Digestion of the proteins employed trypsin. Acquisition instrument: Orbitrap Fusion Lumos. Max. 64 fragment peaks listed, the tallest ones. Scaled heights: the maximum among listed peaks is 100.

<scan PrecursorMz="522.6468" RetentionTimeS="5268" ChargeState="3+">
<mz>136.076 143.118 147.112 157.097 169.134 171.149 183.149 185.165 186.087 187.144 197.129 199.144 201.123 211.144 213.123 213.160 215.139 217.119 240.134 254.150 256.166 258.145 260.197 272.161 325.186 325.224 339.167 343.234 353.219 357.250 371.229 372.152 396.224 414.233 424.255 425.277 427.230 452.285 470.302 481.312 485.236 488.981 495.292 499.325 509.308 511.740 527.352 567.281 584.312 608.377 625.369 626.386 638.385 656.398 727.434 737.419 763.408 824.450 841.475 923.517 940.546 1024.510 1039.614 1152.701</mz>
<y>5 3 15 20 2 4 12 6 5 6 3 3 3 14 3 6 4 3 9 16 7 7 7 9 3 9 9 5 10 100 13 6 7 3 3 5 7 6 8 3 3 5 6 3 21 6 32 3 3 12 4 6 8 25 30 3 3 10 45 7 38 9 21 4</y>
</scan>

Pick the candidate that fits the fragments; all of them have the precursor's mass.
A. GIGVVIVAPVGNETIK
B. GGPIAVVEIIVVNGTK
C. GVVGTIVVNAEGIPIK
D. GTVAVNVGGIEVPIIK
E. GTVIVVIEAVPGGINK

GVVGTIVVNAEGIPIK, candidate C.

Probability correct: 99%
Peak annotations:
147.11	y1
157.10	b2
171.15	VV-CO internal
183.15	IP-CO internal
185.17	IV-CO internal
186.09	NA internal
187.14	TI-CO internal
197.13	TI-H2O internal
199.14	VV internal
211.14	IP internal
213.16	IV internal
215.14	TI internal
240.13	VGT-H2O internal
254.15	GTI-H2O internal
256.17	b3
258.15	VGT internal
260.20	y2
272.16	GTI internal
357.25	y3
371.23	VGTI internal
372.15	NAEG internal
396.22	b5-H2O
414.23	b5
509.31	b6-H2O
527.35	y5
608.38	b7-H2O
626.39	b7
638.39	y6-H2O
656.40	y6
727.43	y7
824.45	y8-NH3
841.48	y8
923.52	y9-NH3
940.55	y9
1039.61	y10
1152.70	y11